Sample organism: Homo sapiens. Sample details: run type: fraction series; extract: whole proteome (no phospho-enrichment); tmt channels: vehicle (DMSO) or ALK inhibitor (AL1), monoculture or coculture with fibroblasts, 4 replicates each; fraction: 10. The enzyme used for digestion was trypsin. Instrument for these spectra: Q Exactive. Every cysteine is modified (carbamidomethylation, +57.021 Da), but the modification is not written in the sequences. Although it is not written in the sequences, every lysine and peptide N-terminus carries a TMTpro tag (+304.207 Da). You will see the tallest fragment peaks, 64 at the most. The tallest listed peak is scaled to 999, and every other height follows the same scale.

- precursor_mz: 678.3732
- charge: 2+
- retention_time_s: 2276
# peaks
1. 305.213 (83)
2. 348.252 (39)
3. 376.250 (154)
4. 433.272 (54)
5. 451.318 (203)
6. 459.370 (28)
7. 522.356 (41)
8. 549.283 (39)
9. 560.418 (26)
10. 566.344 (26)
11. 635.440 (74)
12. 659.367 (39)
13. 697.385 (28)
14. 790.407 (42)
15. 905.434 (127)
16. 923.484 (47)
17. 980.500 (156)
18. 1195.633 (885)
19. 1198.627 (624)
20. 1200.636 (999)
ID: AGPEMDK
Est. probability: 0.90
Modifications: only the fixed ones
Formula: C46[13C]14H100N10[15N]4O18S
Calculated monoisotopic mass: 1354.7412 Da
Intensity explained: 27%
Bond coverage: 5 of 6
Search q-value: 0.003
Source protein: CCR4-NOT transcription complex subunit 1 (CNOT1, A5YKK6)
Protein's organism: Homo sapiens
Neutral mass: 1354.732 Da
Fragment matches: 305.21 (intact tag), 348.25 (a1), 376.25 (b1), 433.27 (b2), 451.32 (y1), 566.34 (y2), 659.37 (b4), 697.39 (y3), 790.41 (b5), 905.43 (b6), 923.48 (y5), 980.50 (y6)